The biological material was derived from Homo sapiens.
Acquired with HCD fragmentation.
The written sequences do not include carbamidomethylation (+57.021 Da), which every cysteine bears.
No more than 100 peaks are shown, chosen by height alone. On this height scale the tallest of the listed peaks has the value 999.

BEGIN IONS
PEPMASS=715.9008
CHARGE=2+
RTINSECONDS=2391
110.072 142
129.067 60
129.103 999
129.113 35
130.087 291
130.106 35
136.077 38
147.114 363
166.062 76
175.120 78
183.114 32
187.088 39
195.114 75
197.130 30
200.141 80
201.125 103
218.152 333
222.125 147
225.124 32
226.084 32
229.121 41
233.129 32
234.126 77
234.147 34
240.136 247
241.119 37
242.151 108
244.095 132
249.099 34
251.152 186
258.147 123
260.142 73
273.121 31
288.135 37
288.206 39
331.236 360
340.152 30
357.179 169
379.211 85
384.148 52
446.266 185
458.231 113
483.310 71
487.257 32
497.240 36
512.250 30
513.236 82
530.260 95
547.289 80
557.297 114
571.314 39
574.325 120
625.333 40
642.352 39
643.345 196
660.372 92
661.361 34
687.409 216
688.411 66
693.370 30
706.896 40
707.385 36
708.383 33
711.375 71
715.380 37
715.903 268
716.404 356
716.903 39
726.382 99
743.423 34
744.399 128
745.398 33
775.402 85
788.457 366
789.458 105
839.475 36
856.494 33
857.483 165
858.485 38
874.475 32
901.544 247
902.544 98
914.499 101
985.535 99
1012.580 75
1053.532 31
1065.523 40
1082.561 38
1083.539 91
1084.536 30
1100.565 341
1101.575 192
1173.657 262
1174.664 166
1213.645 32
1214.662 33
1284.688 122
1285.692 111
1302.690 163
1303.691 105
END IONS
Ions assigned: 147.114 -> y1; 218.152 -> y2; 331.236 -> y3; 446.266 -> y4; 574.325 -> y5; 687.409 -> y6; 788.457 -> y7; 901.544 -> y8; 1173.657 -> y11; 1302.690 -> y12; 258.147 -> b2; 530.260 -> b5; 643.345 -> b6; 744.399 -> b7; 857.483 -> b8; 985.535 -> b9; 1100.565 -> b10; 1213.645 -> b11; 1284.688 -> b12; 129.103 -> y1-H2O; 130.087 -> y1-NH3; 200.141 -> y2-H2O; 201.125 -> y2-NH3; 557.297 -> y5-NH3; 1012.580 -> y9-NH3; 240.136 -> b2-H2O; 241.119 -> b2-NH3; 512.250 -> b5-H2O; 513.236 -> b5-NH3; 625.333 -> b6-H2O; 726.382 -> b7-H2O; 839.475 -> b8-H2O; 1082.561 -> b10-H2O; 1083.539 -> b10-NH3; 706.896 -> precursor-H2O 2+; 707.385 -> precursor-NH3 2+; 715.903 -> precursor 2+; 229.121 -> internal-DL; 242.151 -> internal-QL; 244.095 -> internal-QD; 273.121 -> internal-GSQ; 357.179 -> internal-LQD; 458.231 -> internal-TLQD; 130.106 -> y1-H2O iso1; 688.411 -> y6 iso1; 716.404 -> precursor 2+ iso1; 716.903 -> precursor 2+ iso2; 745.398 -> b7 iso1; 789.458 -> y7 iso1; 858.485 -> b8 iso1; 902.544 -> y8 iso1; 1084.536 -> b10-NH3 iso1; 1101.575 -> b10 iso1; 1174.664 -> y11 iso1; 1285.692 -> b12 iso1; 1303.691 -> y12 iso1
Top candidate: KEGSQLTLQDLAK (prob. 0.99)
Modifications: none
Elemental formula: C61H107N17O22
Intensity explained: 78%
Bonds covered: 10 of 12
Protein match: Glutathione hydrolase 5 proenzyme (GGT5, P36269)
Location: 250-262
Organism: Homo sapiens
Stretches of unproven order: G3-Q5